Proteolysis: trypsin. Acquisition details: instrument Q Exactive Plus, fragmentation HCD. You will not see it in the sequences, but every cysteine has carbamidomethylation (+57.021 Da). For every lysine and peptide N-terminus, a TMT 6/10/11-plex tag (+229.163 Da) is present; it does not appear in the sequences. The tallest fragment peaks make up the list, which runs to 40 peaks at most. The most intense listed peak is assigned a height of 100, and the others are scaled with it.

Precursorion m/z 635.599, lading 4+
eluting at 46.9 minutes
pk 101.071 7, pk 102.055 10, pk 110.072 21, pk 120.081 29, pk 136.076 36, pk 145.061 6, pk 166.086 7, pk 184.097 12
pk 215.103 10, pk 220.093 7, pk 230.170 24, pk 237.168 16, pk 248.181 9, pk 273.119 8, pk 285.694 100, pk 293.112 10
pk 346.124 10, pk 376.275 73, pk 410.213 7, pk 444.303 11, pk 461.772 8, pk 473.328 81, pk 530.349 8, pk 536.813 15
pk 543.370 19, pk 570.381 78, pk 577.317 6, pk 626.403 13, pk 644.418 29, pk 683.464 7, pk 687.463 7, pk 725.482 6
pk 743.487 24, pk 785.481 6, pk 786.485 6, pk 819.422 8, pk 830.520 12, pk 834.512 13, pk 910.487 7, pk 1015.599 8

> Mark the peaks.
376.275: y1 | 473.328: y2 | 237.168: y2^2 | 570.381: y3 | 285.694: y3^2 | 683.464: y4 | 444.303: b2 | 543.370: b3 | 644.418: b4 | 743.487: b5 | 830.520: b6 | 1015.599: b8 | 626.403: b4-H2O | 725.482: b5-H2O | 145.061: internal SG | 273.119: internal SGQ | 293.112: internal YE | 346.124: internal TED | 101.071: imm Q | 102.055: imm E | 120.081: imm F | 136.076: imm Y | 230.170: cleaved tag

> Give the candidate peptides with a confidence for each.
TIVTVSGQGFTEDYELPPK
Match probability: 99%

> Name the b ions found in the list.
b2, b3, b4, b5, b6 and b8.

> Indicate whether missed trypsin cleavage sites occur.
No.

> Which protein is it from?
Putative glutamine transport system permease protein GlnP (DQK91_19225, A0A6P1ZBD2), residues 80 to 98.

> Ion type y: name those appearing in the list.
y1, y2, y3 and y4.